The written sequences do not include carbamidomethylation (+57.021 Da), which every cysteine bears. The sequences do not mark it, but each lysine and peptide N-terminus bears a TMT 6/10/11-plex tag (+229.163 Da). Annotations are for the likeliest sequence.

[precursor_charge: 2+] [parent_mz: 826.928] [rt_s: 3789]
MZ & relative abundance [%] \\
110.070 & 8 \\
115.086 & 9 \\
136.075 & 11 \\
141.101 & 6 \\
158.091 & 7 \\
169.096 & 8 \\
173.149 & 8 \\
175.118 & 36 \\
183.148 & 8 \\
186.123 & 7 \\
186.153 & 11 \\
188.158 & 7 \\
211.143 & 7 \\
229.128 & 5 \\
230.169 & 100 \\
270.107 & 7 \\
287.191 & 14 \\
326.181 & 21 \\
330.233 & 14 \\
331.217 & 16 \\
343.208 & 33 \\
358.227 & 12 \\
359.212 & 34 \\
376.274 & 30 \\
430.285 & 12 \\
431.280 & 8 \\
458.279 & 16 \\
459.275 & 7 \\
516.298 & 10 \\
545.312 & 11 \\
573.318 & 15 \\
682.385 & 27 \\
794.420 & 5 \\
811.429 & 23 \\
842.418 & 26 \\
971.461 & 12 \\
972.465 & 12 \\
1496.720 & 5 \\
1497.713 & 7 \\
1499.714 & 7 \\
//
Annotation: y1 +R at 175.12; y3 +PA at 343.21; y6 +PLE at 682.39; y7 +E at 811.43; b1 +G at 287.19; b2 +A at 358.23; b3 +T at 459.28; b4 +G at 516.30; b5 +G at 573.32; b8 +PGD at 842.42; b9 +E at 971.46; y1-NH3 at 158.09; y2-NH3 at 229.13; y3-NH3 at 326.18; a2 at 330.23; a3 at 431.28; internal-PA-CO at 141.10; internal-PA at 169.10; internal-PL-CO at 183.15; internal-PL at 211.14; internal-PGD at 270.11; tag ion at 230.17; b9 iso1 at 972.47
Matches:
1) GATGGPGDEPLEPAR | firm
Modifications: only the fixed ones
Chemical formula: C67[13C]4H114N19[15N]O25
Calculated monoisotopic mass: 1651.8369 Da
Cleavages seen: 9 of 14
Source protein: LIM domain-containing protein ajuba (AJUBA, Q96IF1)
Residues: 51-65
Observed mass: 1651.841 Da

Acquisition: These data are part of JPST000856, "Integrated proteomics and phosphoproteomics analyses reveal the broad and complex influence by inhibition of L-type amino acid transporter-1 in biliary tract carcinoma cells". Organism(s): Homo sapiens. Sample conditions: strain: KKU-055; material: biliary tract cancer cells; extract: whole proteome. Proteins were cut into peptides with trypsin. What were the spectra measured on? Q Exactive.